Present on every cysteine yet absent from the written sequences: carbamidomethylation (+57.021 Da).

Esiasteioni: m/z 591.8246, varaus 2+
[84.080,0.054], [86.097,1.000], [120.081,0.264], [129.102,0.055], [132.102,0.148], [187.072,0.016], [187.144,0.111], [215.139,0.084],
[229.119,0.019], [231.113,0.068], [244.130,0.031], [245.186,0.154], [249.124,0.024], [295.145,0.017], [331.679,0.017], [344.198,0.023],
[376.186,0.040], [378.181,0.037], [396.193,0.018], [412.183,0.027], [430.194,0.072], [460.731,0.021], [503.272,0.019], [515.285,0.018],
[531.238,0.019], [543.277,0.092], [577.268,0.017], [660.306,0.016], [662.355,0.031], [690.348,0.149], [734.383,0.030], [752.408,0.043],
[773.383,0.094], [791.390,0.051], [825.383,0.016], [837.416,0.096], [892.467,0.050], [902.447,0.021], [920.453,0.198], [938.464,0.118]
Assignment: ADKDLFFTIL, very high
PTMs: none; Chemical formula: C57H87N11O16; Monoisotopic mass: 1181.6332 Da; Explained intensity: 86%; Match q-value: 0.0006; Species: Sordaria macrospora; Neutral mass: 1181.635 Da; Termini: one end was not made by the enzyme; Order taken from the database: A1-D2, K3-D4
Matched peaks: [(84.080, "immonium K-NH3"), (86.097, "immonium L/I"), (120.081, "immonium F"), (132.102, "y1"), (187.072, "b2"), (187.144, "internal TI-CO"), (215.139, "internal TI"), (229.119, "internal DL"), (231.113, "internal FT-H2O"), (244.130, "internal DK"), (245.186, "y2"), (249.124, "internal FT"), (295.145, "internal FF"), (376.186, "internal DLF"), (378.181, "internal FFT-H2O"), (396.193, "internal FFT"), (412.183, "b4-H2O"), (430.194, "b4"), (460.731, "b8-H2O^2+"), (515.285, "a5"), (543.277, "b5"), (662.355, "a6"), (690.348, "b6"), (837.416, "b7"), (920.453, "b8-H2O"), (938.464, "b8")]

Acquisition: The sample was obtained from Sordaria macrospora. The sample: strain: R19027 (wild type); genotype: wild type; genome: PRJNA391581; material: mycelium; time: 7 days; medium: BMM liquid medium; method: trypsin digestion, pH 8. Digest: trypsin.